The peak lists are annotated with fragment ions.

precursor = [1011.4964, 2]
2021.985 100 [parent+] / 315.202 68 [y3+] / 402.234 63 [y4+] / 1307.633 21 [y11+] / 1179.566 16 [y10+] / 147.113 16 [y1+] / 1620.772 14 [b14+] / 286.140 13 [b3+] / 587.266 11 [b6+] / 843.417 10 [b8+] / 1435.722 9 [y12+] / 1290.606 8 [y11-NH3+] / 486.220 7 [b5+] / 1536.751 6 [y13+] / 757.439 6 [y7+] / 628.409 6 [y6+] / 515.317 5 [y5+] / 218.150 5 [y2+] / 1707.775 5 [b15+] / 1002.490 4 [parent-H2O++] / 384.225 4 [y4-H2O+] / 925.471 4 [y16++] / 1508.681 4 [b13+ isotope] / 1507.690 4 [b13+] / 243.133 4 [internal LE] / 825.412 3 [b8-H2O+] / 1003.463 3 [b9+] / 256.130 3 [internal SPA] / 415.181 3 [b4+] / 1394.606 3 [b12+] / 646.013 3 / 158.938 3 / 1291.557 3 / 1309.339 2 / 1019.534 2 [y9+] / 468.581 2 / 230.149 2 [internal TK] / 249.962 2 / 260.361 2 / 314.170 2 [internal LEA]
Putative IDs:
1) GDLEATKQC(+57.02)FDELISPAK (99%)
PTMs: carbamidomethylation on C9
Theoretical neutral mass: 2020.9776 Da
Intensity explained: 96%
Order not fixed by the main ion series: G1-D2, F10-D11

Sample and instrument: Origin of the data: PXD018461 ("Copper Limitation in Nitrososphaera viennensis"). Taxon: Nitrososphaera viennensis EN76. Sample details: strain: EN76; material: cells; treatment: copper limitation (TETA chelator); time: 13 days; extract: TRIzol protein extract. Peptides were generated by digestion with trypsin. The peptides were measured on Q Exactive Plus. The software merged each recognised isotope cluster into one peak at charge 1.